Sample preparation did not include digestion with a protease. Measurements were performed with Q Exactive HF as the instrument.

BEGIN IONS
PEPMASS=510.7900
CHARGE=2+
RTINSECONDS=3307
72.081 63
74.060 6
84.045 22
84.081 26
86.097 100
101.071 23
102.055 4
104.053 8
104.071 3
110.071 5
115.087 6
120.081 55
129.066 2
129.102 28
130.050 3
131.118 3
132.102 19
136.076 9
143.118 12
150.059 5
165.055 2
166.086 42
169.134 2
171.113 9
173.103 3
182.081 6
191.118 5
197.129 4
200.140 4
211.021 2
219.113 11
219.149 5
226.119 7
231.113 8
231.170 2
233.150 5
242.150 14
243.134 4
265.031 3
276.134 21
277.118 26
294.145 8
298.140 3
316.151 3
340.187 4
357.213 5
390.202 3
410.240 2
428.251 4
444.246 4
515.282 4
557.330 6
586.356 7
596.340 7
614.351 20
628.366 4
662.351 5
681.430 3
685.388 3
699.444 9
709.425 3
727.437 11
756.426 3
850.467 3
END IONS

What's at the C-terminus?
The residue is phenylalanine (F).

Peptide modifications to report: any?
No, nothing to report.

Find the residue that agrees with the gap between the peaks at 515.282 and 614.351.
The gap amounts to 99.069; the matching residue is valine (V) at residue mass 99.068.

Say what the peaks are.
166.09 -> y1 +F, 294.15 -> y2 +Q, 850.47 -> y7, 171.11 -> b2 +VA, 428.25 -> b4 +KE, 515.28 -> b5 +S, 614.35 -> b6 +V, 727.44 -> b7 +L, 276.13 -> y2-H2O, 277.12 -> y2-NH3, 390.20 -> y3-NH3, 410.24 -> b4-H2O, 596.34 -> b6-H2O, 709.43 -> b7-H2O, 143.12 -> a2, 586.36 -> a6, 699.44 -> a7, 200.14 -> internal AK, 242.15 -> internal LQ, 298.14 -> internal ESV-H2O, 316.15 -> internal ESV, 444.25 -> internal KESV, 72.08 -> imm(V), 84.05 -> imm(E-H2O), 84.08 -> imm(K-NH3), 86.10 -> imm(L/I), 101.07 -> imm(Q), 102.06 -> imm(E), 120.08 -> imm(F)

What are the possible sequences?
{"VAKESVLQF": "99%"}

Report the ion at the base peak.
m/z: 86.097 | Ion: imm(L/I) | Description: the immonium ion of leucine or isoleucine